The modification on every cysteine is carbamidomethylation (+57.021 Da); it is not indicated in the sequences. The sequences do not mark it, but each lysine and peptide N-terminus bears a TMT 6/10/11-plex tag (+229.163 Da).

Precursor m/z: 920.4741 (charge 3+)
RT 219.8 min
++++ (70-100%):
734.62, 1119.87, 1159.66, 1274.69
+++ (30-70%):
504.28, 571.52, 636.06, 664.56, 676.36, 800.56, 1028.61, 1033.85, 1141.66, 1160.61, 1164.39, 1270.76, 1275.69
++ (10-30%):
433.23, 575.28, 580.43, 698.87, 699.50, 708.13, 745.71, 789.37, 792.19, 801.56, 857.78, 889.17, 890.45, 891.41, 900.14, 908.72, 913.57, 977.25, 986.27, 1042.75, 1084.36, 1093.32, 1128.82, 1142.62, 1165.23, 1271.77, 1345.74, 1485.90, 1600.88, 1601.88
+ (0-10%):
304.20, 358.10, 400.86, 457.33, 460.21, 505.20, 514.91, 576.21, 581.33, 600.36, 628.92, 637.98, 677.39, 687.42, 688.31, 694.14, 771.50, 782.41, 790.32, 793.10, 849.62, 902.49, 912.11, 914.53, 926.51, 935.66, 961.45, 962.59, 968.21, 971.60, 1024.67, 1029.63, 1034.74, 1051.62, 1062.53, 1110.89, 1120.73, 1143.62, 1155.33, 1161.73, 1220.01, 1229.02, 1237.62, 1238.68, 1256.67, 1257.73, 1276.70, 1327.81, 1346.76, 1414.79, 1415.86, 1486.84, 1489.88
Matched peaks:
304.20: y2
433.23: y3
504.28: y4
505.20: y4+i
571.52: b8^2
575.28: y5
576.21: y5+i
580.43: y11^2
600.36: b3
628.92: y12-H2O^2
636.06: b9^2
637.98: y12^2
664.56: b10^2 or y13-H2O^2
676.36: y6
677.39: y6+i
687.42: b4
708.13: b11^2 or y14-H2O^2
734.62: b12-H2O^2
745.71: y15^2
771.50: y7-H2O
782.41: b5-H2O
789.37: y7
790.32: y7+i
792.19: b13-H2O^2
800.56: b5
801.56: b5+i
849.62: b14^2
890.45: y8
891.41: y8+i
900.14: b15^2
913.57: b6
914.53: b6+i
926.51: b16-H2O^2
935.66: b16^2
961.45: y9
962.59: y9+i
971.60: y19-H2O^2
977.25: b17-H2O^2
986.27: b17^2
1028.61: b7
1029.63: b7+i
1033.85: b18-H2O^2
1042.75: b18^2
1062.53: y10
1084.36: b19-H2O^2
1093.32: b19^2
1119.87: b20-H2O^2
1128.82: b20^2
1141.66: b8
1155.33: b21-H2O^2
1159.66: y11
1160.61: y11+i
1164.39: b21^2
1229.02: b22^2
1256.67: y12-H2O
1257.73: y12-H2O+i
1270.76: b9
1271.77: b9+i
1274.69: y12
1275.69: y12+i
1327.81: b10
1345.74: y13
1346.76: y13+i
1414.79: b11
1415.86: b11+i
1485.90: b12
1486.84: b12+i
1489.88: y15
1600.88: b13
1601.88: b13+i
Proposed peptide: IQESLIDLEGSADPTATLTAAEER
Confidence in the match: 99%
Monoisotopic mass: 2758.4075 Da
Matched intensity: 86%
Backbone bonds with an ion: 20 of 23
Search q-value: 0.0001

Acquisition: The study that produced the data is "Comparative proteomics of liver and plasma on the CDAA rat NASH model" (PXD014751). Organism(s): Rattus norvegicus. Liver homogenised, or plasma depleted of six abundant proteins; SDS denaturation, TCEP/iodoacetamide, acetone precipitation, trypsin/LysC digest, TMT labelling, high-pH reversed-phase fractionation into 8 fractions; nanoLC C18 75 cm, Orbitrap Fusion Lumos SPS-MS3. The sample: strain: Han Wistar (RjHan:WI); time: 12 weeks on diet; diet: CDAA and CSAA animals mixed in one TMT plex. The proteins were cleaved with trypsin. The mass spectrometer used was Orbitrap Fusion Lumos, with CID as the fragmentation method. MS2 resolution: low (0.5 m/z tolerance).